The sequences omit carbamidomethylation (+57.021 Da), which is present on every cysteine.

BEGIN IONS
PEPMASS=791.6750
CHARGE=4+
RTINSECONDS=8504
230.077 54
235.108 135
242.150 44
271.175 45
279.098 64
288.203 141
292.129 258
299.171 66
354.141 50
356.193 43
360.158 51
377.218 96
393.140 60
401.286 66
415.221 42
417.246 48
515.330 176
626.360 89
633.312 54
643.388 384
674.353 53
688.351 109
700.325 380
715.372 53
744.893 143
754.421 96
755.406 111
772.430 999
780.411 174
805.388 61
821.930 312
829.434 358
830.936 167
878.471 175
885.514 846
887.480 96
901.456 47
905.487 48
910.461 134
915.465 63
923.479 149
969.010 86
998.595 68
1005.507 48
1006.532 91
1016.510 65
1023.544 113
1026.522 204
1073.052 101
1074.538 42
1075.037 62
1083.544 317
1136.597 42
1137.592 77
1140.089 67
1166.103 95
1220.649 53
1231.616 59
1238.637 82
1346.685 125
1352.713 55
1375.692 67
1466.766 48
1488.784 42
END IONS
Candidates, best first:
* AELRDDPIINTHLATLYDNLLEQNLIR [confident, 99%]
Modifications: none
Elemental formula: C139H227N39O45
Mass error: +1.1 ppm
Matched intensity: 71%
Cleavages seen: 19 of 26
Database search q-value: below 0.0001
Precursor neutral mass: 3162.671 Da
Peak assignments: 288.20 y2 +IR; 401.29 y3 +L; 515.33 y4 +N; 643.39 y5 +Q; 772.43 y6 +E; 885.51 y7 +L; 998.60 y8 +L; 700.33 b6; 910.46 b8 +PI; 1023.54 b9 +I; 1137.59 b10 +N; 1238.64 b11 +T; 1375.69 b12 +H; 688.35 b12++; 1488.78 b13 +L; 744.89 b13++; 780.41 b14++ +A; 830.94 b15++ +T; 887.48 b16++ +L; 969.01 b17++ +Y; 1026.52 b18++ +D; 1083.54 b19++ +N; 1140.09 b20++ +L; 271.18 y2-NH3; 626.36 y5-NH3; 754.42 y6-H2O; 755.41 y6-NH3; 821.93 b15-H2O++; 878.47 b16-H2O++; 1074.54 b19-H2O++; 1075.04 b19-NH3++; 230.08 int DN; 279.10 int YD; 356.19 int QNL; 393.14 int YDN

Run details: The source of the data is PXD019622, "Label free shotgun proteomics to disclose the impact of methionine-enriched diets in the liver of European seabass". The sample material stems from Dicentrarchus labrax. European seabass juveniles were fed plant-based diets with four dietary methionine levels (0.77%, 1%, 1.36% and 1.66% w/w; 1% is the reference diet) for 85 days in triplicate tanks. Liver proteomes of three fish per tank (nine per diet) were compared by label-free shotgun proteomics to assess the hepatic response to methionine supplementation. Sample details: material: liver; time: 85 days of feeding. Digestion enzyme: trypsin. Instrument | Q Exactive.